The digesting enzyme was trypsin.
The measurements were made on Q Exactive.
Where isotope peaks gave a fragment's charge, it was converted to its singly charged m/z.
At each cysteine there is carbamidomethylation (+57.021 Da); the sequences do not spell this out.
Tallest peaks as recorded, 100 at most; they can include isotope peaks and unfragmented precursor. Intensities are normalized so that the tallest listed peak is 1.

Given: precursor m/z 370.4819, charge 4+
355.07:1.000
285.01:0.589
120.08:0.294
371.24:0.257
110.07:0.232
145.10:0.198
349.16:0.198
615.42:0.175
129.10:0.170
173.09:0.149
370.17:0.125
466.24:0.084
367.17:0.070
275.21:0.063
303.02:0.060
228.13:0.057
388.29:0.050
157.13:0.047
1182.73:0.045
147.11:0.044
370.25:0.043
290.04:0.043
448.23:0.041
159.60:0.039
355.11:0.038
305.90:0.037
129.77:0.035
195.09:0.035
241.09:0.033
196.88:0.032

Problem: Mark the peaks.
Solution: H immonium = 110.07; y1-H2O = 129.10; y1 = 147.11; b2 = 195.09; LGG internal = 228.13; y2 = 275.21; b4-H2O = 349.16; b4 = 367.17; y3 = 388.29; b5-H2O = 448.23; b5 = 466.24; y6 = 615.42

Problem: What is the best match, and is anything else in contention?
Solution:
- HGATVLTALGGILKK | 99%

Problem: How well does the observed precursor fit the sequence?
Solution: By calculation the m/z is 370.4818, which means an error of +0.3 ppm.

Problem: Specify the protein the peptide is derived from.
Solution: Myoglobin (MB, P02144), residues 65 to 79.